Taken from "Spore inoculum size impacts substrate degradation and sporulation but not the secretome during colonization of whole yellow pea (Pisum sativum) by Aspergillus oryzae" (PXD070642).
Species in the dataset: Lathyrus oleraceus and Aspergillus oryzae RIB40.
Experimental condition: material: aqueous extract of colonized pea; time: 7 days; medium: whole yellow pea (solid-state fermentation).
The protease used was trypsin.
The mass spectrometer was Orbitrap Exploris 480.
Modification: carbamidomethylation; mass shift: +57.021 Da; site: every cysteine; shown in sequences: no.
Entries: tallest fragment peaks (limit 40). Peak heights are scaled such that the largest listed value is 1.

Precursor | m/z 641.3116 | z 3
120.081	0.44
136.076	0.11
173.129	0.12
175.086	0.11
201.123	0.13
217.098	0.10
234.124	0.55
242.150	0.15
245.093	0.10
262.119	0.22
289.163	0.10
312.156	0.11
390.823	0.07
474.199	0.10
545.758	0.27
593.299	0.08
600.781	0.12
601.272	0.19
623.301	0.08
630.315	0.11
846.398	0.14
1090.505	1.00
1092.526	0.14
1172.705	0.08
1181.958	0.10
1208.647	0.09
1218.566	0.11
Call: IQVFCIAEEEADAEGLK 0.60
Neutral mass: 1920.913 Da
Fragment assignments: 120.08 imm. F; 242.15 b2; 474.20 internal CIAE; 545.76 y10^2+; 630.32 b5-H2O; 1090.51 b9